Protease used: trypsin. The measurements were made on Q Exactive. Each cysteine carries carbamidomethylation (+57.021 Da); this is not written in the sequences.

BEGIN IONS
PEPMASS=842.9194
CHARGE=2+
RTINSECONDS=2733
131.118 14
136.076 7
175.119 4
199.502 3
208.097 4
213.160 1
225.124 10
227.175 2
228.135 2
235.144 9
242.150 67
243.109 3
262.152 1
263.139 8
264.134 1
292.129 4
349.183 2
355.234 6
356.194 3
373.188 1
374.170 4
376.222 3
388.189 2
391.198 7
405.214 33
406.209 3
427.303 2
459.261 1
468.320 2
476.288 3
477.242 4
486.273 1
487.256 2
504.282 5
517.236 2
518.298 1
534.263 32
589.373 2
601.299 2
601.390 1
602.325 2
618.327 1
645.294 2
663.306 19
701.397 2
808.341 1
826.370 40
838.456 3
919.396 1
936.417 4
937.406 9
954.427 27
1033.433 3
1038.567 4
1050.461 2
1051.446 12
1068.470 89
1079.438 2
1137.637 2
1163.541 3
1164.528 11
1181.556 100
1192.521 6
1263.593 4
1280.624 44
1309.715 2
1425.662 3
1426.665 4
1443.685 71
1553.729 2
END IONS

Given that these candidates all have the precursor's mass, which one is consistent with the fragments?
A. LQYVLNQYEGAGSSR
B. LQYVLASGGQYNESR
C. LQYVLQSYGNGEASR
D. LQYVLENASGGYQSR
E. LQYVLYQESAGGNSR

LQYVLNQYEGAGSSR, labeled A. The counts of b and y ions that match are 16 for A, 10 for B, 9 for C, 9 for D and 9 for E.

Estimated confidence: very strong, 99%
Peak assignments: 175.119: y1, 262.152: y2, 349.183: y3, 406.209: y4, 477.242: y5, 534.263: y6, 663.306: y7, 826.370: y8, 954.427: y9, 1068.470: y10, 1181.556: y11, 1280.624: y12, 1443.685: y13, 242.150: b2, 405.214: b3, 504.282: b4, 517.236: y6-NH3, 645.294: y7-H2O, 936.417: y9-H2O, 937.406: y9-NH3, 1050.461: y10-H2O, 1051.446: y10-NH3, 1163.541: y11-H2O, 1164.528: y11-NH3, 1263.593: y12-NH3, 1426.665: y13-NH3, 1553.729: y14-H2O, 225.124: b2-NH3, 388.189: b3-NH3, 486.273: b4-H2O, 487.256: b4-NH3, 476.288: a4, 213.160: int(VL), 228.135: int(LN), 235.144: int(YV-CO), 243.109: int(NQ), 263.139: int(YV), 264.134: int(QY-CO), 292.129: int(QY), 356.194: int(LNQ), 376.222: int(YVL), 391.198: int(QYV), 136.076: immonium Y
Further peaks fit a co-eluting peptide: KSQVFSTAADGQTAVSIHVLQGER/3 at m/z 843.77, with 602.325: y5, 701.397: y6, 838.456: y7, 1038.567: y9, 1137.637: y10, 1309.715: y12